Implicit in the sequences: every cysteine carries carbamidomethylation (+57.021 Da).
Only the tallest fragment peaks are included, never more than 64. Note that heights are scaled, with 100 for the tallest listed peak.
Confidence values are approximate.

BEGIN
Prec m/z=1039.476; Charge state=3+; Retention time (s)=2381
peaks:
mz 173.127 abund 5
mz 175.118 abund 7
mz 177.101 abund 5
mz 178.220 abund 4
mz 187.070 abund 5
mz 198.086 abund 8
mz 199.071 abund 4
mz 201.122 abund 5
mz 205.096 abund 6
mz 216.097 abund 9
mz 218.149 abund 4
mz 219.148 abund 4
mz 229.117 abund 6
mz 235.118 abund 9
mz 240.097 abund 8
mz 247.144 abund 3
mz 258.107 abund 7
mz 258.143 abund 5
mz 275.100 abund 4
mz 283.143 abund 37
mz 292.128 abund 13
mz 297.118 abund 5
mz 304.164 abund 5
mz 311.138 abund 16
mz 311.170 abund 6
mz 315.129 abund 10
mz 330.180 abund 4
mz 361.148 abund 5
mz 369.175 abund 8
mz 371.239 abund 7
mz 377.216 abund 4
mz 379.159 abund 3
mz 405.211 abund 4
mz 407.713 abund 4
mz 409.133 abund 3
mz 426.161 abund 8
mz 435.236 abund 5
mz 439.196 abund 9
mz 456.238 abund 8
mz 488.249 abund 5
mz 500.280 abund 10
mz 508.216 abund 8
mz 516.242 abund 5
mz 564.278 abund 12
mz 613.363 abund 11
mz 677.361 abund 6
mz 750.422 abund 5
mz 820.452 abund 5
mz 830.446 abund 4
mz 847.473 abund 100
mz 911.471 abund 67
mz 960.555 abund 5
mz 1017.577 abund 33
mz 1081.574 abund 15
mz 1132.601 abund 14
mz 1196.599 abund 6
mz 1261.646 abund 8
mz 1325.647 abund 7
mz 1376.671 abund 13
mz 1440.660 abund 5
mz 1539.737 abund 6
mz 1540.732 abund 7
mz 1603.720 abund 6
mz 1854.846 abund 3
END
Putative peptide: FYQSLGFVEQGEQYDEDGIPHIEM[+15.9949]LR
Est. probability: 0.99
Alternatives: none found
Monoisotopic mass: 3115.4233 Da | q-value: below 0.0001 | Taxon: Flavobacterium johnsoniae | Residues the ladder does not order: F1-Y2, S4-Q13, G18-I19, M24-L25
Labelled peaks: y1 = 175.118, int. SLG = 258.143, a2 = 283.143, int. EQG-18 = 297.118, int. GFV = 304.164, b2 = 311.138, int. EQG = 315.129, y5-18^2 = 330.180, int. YQS-18 = 361.148, y3-64 = 371.239, int. YQS = 379.159, int. SLGF = 405.211, y6^2 = 407.713, y3 = 435.236, b3 = 439.196, y7^2 = 456.238, y4-64 = 500.280, b4-18 = 508.216, y4 = 564.278, y5-64 = 613.363, y5 = 677.361, y6-64 = 750.422, y7-64 = 847.473, y7 = 911.471, y8-64 = 960.555, y9-64 = 1017.577, y9 = 1081.574, y10-64 = 1132.601, y10 = 1196.599, y11-64 = 1261.646, y11 = 1325.647, y12-64 = 1376.671, y12 = 1440.660, y13-64 = 1539.737, y13-64 M+1 = 1540.732, y13 = 1603.720

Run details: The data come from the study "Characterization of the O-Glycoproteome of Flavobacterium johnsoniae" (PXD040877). The material is from Flavobacterium johnsoniae UW101. Experimental condition: strain: UW101; material: soluble fraction; extract: SDS-PAGE gel bands, trypsin digest. The peptides result from digestion with trypsin. Tandem mass spectra were obtained on Orbitrap Fusion Lumos.